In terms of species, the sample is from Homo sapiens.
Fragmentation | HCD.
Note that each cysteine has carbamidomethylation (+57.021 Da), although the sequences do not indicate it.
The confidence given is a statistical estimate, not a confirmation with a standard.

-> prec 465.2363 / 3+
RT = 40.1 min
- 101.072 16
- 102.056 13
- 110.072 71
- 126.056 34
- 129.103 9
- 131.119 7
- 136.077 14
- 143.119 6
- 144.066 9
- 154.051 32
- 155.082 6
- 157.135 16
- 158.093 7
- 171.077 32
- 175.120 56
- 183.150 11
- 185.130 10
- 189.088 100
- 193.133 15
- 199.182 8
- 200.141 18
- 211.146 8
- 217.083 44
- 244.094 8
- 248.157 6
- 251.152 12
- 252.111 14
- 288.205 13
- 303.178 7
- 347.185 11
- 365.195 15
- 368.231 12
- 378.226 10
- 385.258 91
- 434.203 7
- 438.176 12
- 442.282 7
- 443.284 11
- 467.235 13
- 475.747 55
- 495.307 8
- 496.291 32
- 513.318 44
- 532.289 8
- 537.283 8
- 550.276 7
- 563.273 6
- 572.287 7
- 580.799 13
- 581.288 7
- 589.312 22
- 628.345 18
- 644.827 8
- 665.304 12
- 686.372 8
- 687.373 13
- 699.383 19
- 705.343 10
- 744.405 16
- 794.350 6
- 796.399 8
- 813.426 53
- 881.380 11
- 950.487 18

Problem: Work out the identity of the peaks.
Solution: y1 +R (175.120) | y2 +L (288.205) | y3 +P (385.258) | y3++ (193.133) | y4 +Q (513.318) | y5 +D (628.345) | y6 +A (699.383) | y7 +N (813.426) | y8 +H (950.487) | y8++ (475.747) | y9++ +L (532.289) | y10++ +N (589.312) | b2 +SE (217.083) | b8 (881.380) | y1-NH3 (158.093) | y3-NH3 (368.231) | y4-H2O (495.307) | y4-NH3 (496.291) | y7-NH3 (796.399) | y8-NH3++ (467.235) | y10-NH3++ (580.799) | y11-H2O++ (644.827) | a2 (189.088) | int(PL-CO) (183.150) | int(PL) (211.146) | int(EN) (244.094) | int(LH) (251.152) | int(HN) (252.111) | int(NLH) (365.195) | int(HNAD) (438.176) | imm(Q) (101.072) | imm(E) (102.056) | imm(H) (110.072)

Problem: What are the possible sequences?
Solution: SENLHNADQPLR
Confidence in the match: high
Not ruled out: n/a